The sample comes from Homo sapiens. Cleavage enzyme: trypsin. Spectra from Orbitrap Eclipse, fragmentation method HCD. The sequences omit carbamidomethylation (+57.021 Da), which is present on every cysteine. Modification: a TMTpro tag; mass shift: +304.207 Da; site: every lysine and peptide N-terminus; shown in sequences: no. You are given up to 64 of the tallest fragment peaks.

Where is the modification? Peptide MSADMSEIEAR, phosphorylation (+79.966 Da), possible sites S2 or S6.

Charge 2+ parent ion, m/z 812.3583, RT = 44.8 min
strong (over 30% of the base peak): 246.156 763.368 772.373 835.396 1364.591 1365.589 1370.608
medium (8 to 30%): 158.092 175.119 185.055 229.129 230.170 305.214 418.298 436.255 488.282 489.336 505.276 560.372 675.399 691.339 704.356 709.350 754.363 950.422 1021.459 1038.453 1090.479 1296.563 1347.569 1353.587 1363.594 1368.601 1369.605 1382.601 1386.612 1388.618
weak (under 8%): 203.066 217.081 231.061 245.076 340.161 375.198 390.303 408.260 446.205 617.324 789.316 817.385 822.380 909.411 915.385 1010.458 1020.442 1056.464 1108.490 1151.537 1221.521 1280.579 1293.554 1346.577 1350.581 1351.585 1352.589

The site of modification is S2; the peptide is MS[+79.9663]ADMSEIEAR. The ion evidence from y6 at 704.356, y7 at 835.396 and y9 at 1021.459 matches a modified S2 and not a modification on S6.

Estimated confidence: 0.99
What each peak is:
175.119  y1 +R
246.156  y2 +A
375.198  y3 +E
488.282  y4 +I
617.324  y5 +E
704.356  y6 +S
835.396  y7 +M
950.422  y8 +D
1021.459  y9 +A
436.255  b1 +M
789.316  b4 +S[+79.9663]AD
158.092  y1-NH3
229.129  y2-NH3
817.385  y7-H2O
1090.479  y10-H3PO4
505.276  b2-H3PO4
691.339  b4-H3PO4
822.380  b5-H3PO4
909.411  b6-H3PO4
1038.453  b7-H3PO4
1151.537  b8-H3PO4
1280.579  b9-H3PO4
408.260  a1
763.368  precursor-H3PO4^2+
217.081  int(SE)
305.214  whole tag